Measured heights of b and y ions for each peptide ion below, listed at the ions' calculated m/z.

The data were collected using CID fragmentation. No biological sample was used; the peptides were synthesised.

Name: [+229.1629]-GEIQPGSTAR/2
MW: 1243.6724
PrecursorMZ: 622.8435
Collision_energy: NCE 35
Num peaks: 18
175.119 1 y1
246.156 3 y2
287.192 5 b1
347.204 1 y3
415.230 2 y8++
416.234 38 b2
434.236 2 y4
491.257 3 y5
529.318 26 b3
588.310 48 y6
657.377 100 b4
716.369 14 y7
811.451 13 b6
829.453 32 y8
898.483 10 b7
958.495 6 y9
999.531 8 b8
1070.568 15 b9

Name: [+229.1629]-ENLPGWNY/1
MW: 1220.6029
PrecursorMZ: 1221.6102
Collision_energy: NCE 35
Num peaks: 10
359.213 6 b1
473.256 41 b2
586.340 100 b3
636.278 27 y5
683.393 7 b4
740.414 19 b5
749.362 6 y6
863.405 1 y7
926.493 49 b6
1040.536 62 b7

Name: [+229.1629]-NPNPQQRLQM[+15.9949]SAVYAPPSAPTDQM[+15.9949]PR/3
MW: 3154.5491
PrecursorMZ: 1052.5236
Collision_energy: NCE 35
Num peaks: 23
344.213 3 b1
547.266 13 y4
555.309 3 b3
606.788 33 y11++
770.399 3 b11++
805.917 21 b12++
855.451 31 b13++
860.393 8 y7
936.983 31 b14++
972.502 100 b15++
989.953 3 y18++
1018.462 5 y9
1021.028 13 b16++
1115.515 10 y10
1148.589 33 b19++
1212.568 79 y11
1283.605 13 y12
1301.131 5 y23++
1305.723 31 b9
1406.679 21 y25++
1446.668 10 y13
1545.737 3 y14
1943.996 18 b15

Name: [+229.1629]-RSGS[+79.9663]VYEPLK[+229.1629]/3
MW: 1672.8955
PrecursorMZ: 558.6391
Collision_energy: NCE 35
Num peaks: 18
265.666 1 b3++
293.710 8 y3++
376.276 11 y1
473.303 1 b2
480.231 17 b6++
489.360 5 y2
530.325 7 b3
544.752 100 b7++
586.413 81 y3
593.279 2 b8++
601.307 2 y8++
649.821 3 b9++
697.323 3 b4
715.455 12 y4
878.518 8 y5
959.455 3 b6
977.587 3 y6
1088.498 1 b7

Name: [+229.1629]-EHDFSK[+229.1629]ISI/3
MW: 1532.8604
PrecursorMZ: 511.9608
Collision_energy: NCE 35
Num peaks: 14
219.134 4 y2
248.639 3 b2++
306.153 15 b3++
332.218 1 y3
379.687 18 b4++
423.203 4 b5++
462.292 100 y6++
496.272 9 b2
601.832 23 b6++
611.299 6 b3
658.374 18 b7++
689.476 5 y4
701.890 1 b8++
776.508 10 y5

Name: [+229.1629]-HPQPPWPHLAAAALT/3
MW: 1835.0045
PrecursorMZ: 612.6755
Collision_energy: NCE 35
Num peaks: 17
233.150 2 y2
296.674 2 b3++
367.229 6 b1
486.766 2 b6++
525.790 3 y10++
535.293 94 b7++
574.317 6 y11++
592.340 14 b3
603.822 2 b8++
622.843 3 y12++
660.364 1 b9++
695.883 2 b10++
731.401 4 b11++
735.399 7 y14++
767.441 14 y8
802.438 100 b13++
858.980 43 b14++

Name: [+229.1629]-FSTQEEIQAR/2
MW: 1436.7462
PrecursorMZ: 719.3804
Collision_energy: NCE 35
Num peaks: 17
246.156 3 y2
374.215 6 y3
377.239 26 b1
464.271 17 b2
487.299 66 y4
565.318 15 b3
616.341 47 y5
693.377 25 b4
745.384 13 y6
822.419 52 b5
873.442 14 y7
951.462 100 b6
974.490 24 y8
1061.522 67 y9
1064.546 36 b7
1192.605 22 b8
1263.642 21 b9

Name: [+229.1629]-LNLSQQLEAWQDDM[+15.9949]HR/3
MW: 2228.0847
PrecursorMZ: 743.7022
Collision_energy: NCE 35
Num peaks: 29
230.110 1 y3++
312.178 6 y2
343.254 2 b1
409.167 2 y6++
457.297 28 b2
459.213 6 y3
502.206 10 y7++
537.725 7 y8++
570.381 22 b3
574.240 8 y4
602.246 5 y9++
657.413 14 b4
658.788 11 y10++
689.267 20 y5
722.817 100 y11++
785.472 14 b5
786.847 7 y12++
817.326 23 y6
886.905 1 y14++
913.530 25 b6
1003.405 19 y7
1026.615 8 b7
1027.994 7 b15++
1074.442 14 y8
1155.657 10 b8
1203.485 9 y9
1226.694 18 b9
1316.569 2 y10
1412.774 2 b10